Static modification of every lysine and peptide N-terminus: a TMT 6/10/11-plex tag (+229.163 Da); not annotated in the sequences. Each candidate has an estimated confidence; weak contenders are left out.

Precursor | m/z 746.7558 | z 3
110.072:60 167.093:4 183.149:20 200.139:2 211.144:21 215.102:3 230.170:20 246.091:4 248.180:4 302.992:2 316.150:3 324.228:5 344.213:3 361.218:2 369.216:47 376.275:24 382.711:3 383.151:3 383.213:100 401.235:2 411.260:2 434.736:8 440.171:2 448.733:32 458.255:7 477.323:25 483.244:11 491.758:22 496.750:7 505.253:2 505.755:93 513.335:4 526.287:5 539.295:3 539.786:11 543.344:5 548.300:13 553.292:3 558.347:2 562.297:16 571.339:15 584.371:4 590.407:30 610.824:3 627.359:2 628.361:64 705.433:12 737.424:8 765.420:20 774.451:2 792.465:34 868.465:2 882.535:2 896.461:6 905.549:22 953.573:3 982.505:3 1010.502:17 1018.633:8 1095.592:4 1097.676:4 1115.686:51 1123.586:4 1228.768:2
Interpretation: NGGLGHMNIPLLSDLTK - 0.99
Modifications: only the fixed ones | Calculated mass: 2237.2608 Da | Precursor error: -6.8 ppm | Explained intensity: 84% | Backbone bonds with an ion: 16 of 16 | Protein match: Thioredoxin-dependent peroxide reductase, mitochondrial (PRDX3, F6Z7J2) | Residues: 246-262 | Taxon: Equus caballus | Observed mass: 2237.246 Da | Order not shown by the fragments: none
Peak identities:
- 110.072: imm. H
- 183.149: internal-IP-CO
- 211.144: internal-IP
- 230.170: tag ion
- 246.091: internal-MN
- 316.150: internal-LSD
- 324.228: internal-IPL
- 344.213: b1
- 376.275: y1
- 383.151: internal-HMN
- 383.213: b6^2
- 401.235: b2
- 411.260: internal-PLLS
- 440.171: internal-GHMN
- 448.733: b7^2
- 458.255: b3
- 477.323: y2
- 496.750: b8-H2O^2
- 505.755: b8^2
- 526.287: internal-PLLSD
- 543.344: a4
- 553.292: b9-H2O^2
- 558.347: y8^2
- 562.297: b9^2
- 571.339: b4
- 590.407: y3
- 610.824: b10^2
- 628.361: b5
- 705.433: y4
- 737.424: y11^2
- 765.420: b6
- 774.451: y5-H2O
- 792.465: y5
- 868.465: a7
- 896.461: b7
- 905.549: y6
- 982.505: a8
- 1010.502: b8
- 1018.633: y7
- 1095.592: a9
- 1097.676: y8-H2O
- 1115.686: y8
- 1123.586: b9
- 1228.768: y9

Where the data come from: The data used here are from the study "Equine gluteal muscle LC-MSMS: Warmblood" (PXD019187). Sample from Equus caballus. Experimental condition: strain: Warmblood; material: gluteus medius muscle; mixed groups: myofibrillar myopathy and control horses in one TMT10 set; extract: RIPA buffer protein extract, tryptic peptides. The proteins had been digested by trypsin. The mass spectrometer used for acquisition was Q Exactive HF.